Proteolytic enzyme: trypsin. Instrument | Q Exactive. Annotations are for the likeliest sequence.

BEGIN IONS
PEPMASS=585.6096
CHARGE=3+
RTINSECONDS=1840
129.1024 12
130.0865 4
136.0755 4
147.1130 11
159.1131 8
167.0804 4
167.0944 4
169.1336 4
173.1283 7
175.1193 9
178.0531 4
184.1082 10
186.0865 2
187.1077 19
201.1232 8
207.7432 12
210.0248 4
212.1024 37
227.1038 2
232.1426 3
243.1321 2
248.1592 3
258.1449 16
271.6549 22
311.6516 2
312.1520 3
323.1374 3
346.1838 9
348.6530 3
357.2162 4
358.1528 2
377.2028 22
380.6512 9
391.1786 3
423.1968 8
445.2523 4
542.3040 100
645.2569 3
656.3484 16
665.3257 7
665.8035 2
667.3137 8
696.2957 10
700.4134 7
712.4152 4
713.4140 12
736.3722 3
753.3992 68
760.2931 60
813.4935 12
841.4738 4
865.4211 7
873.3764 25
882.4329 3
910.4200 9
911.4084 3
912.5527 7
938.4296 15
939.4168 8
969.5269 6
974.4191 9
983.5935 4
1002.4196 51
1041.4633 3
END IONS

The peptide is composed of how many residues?
The peptide is 15 residues long.

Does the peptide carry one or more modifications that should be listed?
Yes. Reportable: oxidation on M1.

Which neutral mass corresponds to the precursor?
That works out to 1753.807 Da: (m/z − 1.00728) × 3.

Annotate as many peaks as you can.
{"y_1": 175.1193, "y_2": 232.1426, "y_3": 346.1838, "y_4": 445.2523, "y_5": 542.3040, "y_5(2+)": 271.6549, "y_6": 656.3484, "y_7": 753.3992, "y_7(2+)": 377.2028, "y_8": 882.4329, "b_5(2+)": 323.1374, "b_6": 760.2931, "b_6(2+)": 380.6512, "b_7": 873.3764, "b_8": 1002.4196, "y_7-NH3": 736.3722, "y_8-NH3": 865.4211, "b_6-CH4SO": 696.2957, "a_3": 391.1786, "a_8": 974.4191, "PN-CO internal": 184.1082, "PN internal": 212.1024, "PE internal": 227.1038, "IE internal": 243.1321}

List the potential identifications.
M(+15.99)DRPEDIEPNPVNGR (secure, 99%)
Apparently also in the isolation window: SVAVINSVRPK [z=2] - y_1 147.1130, b_2 187.1077, b_3 258.1449, b_4 357.2162, y_6 700.4134, y_7 813.4935, y_9 983.5935